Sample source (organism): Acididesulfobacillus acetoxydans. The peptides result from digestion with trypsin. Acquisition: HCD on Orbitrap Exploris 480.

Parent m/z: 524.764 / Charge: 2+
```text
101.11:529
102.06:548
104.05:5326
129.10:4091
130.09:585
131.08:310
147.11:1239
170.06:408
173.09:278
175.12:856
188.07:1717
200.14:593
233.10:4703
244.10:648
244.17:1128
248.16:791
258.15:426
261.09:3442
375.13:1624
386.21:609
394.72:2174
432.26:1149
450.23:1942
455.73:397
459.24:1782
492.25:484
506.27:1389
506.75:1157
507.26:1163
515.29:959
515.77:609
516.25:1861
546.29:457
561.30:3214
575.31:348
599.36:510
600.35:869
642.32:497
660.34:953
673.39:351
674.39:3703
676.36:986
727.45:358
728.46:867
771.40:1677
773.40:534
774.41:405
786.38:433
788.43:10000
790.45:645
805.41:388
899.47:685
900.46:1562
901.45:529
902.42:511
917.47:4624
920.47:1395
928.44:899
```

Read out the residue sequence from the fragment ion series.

For the precursor at m/z 524.764 in charge state 2+, the neutral mass is 1047.513 Da.

y ions, from the C-terminus, starting at water plus a proton (19.018):
y1 147.11: +128.09 = K
y3 432.26: +285.15 = a gap, perhaps E + R, or V + W
y4 561.30: +129.04 = E
y5 674.39: +113.09 = L/I
y6 788.43: +114.04 = N
y7 917.47: +129.04 = E
What remains between the final y ion and the whole peptide (MH+)? 131.05 = M

Series: b; read from: N-terminus; start: a proton (1.007):
b2 261.09: +260.08 = a gap, perhaps E + M
b3 375.13: +114.04 = N

From these steps alone: MENLE<gap 285.15>K. L is written for L/I.

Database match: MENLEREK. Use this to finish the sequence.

RE weighs 285.144, for the gap of 285.15.
Calculated mass 1047.502 Da; observed 1047.513 Da.

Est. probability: 99%
Fragment annotation: 788.43 y_6 | 104.05 Imm-M | 233.10 a_2 | 917.47 y_7 | 129.10 y_1-H2O | 674.39 y_5 | 261.09 b_2 | 561.30 y_4 | 394.72 y_6(2+) | 450.23 y_7-H2O(2+) | 516.25 precursor-NH3(2+) | 459.24 y_7(2+) | 771.40 y_6-NH3 | 375.13 b_3 | 147.11 y_1 | 432.26 y_3 | 899.47 y_7-H2O | 244.10 int EN | 386.21 y_6-NH3(2+) | 130.09 y_1-NH3 | 102.06 Imm-E | 101.11 Imm-K | 258.15 y_2-H2O